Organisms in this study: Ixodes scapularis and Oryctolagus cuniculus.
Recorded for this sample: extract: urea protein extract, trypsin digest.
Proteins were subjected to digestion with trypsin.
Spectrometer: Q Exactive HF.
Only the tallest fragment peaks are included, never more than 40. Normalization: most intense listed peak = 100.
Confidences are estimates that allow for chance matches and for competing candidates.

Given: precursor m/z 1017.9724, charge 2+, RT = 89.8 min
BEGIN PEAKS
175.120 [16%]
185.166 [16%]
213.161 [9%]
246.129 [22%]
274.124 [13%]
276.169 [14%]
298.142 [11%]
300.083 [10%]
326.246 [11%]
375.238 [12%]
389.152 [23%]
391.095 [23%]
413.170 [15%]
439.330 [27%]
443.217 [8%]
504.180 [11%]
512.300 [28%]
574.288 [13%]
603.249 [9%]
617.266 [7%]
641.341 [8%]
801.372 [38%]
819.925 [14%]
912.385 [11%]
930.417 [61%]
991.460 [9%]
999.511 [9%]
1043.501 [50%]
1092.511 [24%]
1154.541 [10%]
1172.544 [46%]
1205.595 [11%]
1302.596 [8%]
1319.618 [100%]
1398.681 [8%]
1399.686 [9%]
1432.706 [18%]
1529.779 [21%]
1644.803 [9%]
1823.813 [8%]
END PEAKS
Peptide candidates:
- LVDDC(+57.02)IFEIEC(+57.02)EHVTR, firm
Chemical formula: C86H135N23O30S2
Calculated monoisotopic mass: 2033.9187 Da
Intensity explained: 71%
Bonds covered: 13 of 15
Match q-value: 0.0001
Residues whose order the peaks leave open: L1-V2
Marked peaks: y1 (175.12), a2 (185.17), b2 (213.16), int. C(+57.02)I-CO (246.13), int. C(+57.02)I (274.12), y2 (276.17), y3 (375.24), int. DC(+57.02)I (389.15), int. DDC(+57.02) (391.10), b4 (443.22), int. DDC(+57.02)I (504.18), y4 (512.30), b5 (603.25), y5 (641.34), y6 (801.37), y7 (930.42), y8 (1043.50), y9-H2O (1154.54), y9 (1172.54), y10-NH3 (1302.60), y10 (1319.62), y11 (1432.71)